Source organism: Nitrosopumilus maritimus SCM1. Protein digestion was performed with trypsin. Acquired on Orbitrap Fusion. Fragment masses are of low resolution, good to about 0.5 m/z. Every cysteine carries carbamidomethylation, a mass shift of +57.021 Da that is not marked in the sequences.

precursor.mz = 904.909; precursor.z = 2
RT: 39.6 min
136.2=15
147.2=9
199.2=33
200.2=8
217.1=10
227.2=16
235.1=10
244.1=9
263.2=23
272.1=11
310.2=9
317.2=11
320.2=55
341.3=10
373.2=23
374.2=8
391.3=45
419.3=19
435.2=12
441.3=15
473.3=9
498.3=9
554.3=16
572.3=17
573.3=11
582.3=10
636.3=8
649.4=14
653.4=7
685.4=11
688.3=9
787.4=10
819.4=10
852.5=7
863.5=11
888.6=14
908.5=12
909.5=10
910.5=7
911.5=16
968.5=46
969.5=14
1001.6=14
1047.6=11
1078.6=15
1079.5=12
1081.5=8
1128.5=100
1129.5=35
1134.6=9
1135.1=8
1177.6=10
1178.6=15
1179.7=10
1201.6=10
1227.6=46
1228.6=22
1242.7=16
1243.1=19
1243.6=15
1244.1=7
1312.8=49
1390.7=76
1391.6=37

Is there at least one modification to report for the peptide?
None to report.

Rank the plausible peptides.
FDGVYVCGPEIMMYK
Assignment confidence: secure
Could also be: none close

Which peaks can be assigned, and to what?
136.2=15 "Y immonium"
147.2=9 "y1"
199.2=33 "none"
200.2=8 "none"
217.1=10 "none"
227.2=16 "none"
235.1=10 "a2"
244.1=9 "none"
263.2=23 "b2"
272.1=11 "none"
310.2=9 "y2"
317.2=11 "none"
320.2=55 "b3"
341.3=10 "none"
373.2=23 "none"
374.2=8 "none"
391.3=45 "a4"
419.3=19 "b4"
435.2=12 "none"
441.3=15 "y3"
473.3=9 "none"
498.3=9 "none"
554.3=16 "a5 or y4-18"
572.3=17 "y4"
573.3=11 "none"
582.3=10 "b5"
636.3=8 "none"
649.4=14 "none"
653.4=7 "a6"
685.4=11 "y5"
688.3=9 "none"
787.4=10 "none"
819.4=10 "none"
852.5=7 "none"
863.5=11 "none"
888.6=14 "none"
908.5=12 "none"
909.5=10 "none"
910.5=7 "none"
911.5=16 "y7"
968.5=46 "y8"
969.5=14 "y8 13C"
1001.6=14 "none"
1047.6=11 "none"
1078.6=15 "none"
1079.5=12 "none"
1081.5=8 "none"
1128.5=100 "y9"
1129.5=35 "y9 13C"
1134.6=9 "none"
1135.1=8 "none"
1177.6=10 "none"
1178.6=15 "none"
1179.7=10 "none"
1201.6=10 "none"
1227.6=46 "y10"
1228.6=22 "y10 13C"
1242.7=16 "none"
1243.1=19 "none"
1243.6=15 "none"
1244.1=7 "none"
1312.8=49 "none"
1390.7=76 "y11"
1391.6=37 "y11 13C"

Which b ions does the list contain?
b2, b3, b4 and b5.

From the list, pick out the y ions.
y1, y2, y3, y4, y5, y7, y8, y9, y10 and y11.